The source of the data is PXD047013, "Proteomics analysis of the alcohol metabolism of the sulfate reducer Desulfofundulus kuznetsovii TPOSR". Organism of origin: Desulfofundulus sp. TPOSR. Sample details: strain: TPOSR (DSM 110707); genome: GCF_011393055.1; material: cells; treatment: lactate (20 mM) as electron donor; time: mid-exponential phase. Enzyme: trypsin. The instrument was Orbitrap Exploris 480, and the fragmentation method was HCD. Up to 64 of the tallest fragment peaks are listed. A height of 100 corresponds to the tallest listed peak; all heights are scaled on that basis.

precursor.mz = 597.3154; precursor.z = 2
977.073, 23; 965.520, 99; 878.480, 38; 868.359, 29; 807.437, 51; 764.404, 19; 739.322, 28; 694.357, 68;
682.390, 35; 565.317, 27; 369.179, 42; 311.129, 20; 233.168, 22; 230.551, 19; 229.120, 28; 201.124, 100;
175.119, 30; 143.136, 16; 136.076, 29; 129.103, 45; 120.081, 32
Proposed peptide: DLSAIENYLR (prob. 0.99)
Elemental formula: C52H84N14O18
Intensity explained: 64%
Bond coverage: 6 of 9
From protein: Proteasome accessory factor B (SAMN02745219_00393, A0A1M6BCZ0)
Position in protein: 50-59
Observed mass: 1192.616 Da
Labelled peaks:
977.073, 23 = ?; 965.520, 99 = y8; 878.480, 38 = y7; 868.359, 29 = ?; 807.437, 51 = y6; 764.404, 19 = ?; 739.322, 28 = ?; 694.357, 68 = y5;
682.390, 35 = ?; 565.317, 27 = y4; 369.179, 42 = b4-H2O; 311.129, 20 = ?; 233.168, 22 = ?; 230.551, 19 = ?; 229.120, 28 = b2; 201.124, 100 = a2;
175.119, 30 = y1; 143.136, 16 = ?; 136.076, 29 = imm(Y); 129.103, 45 = ?; 120.081, 32 = ?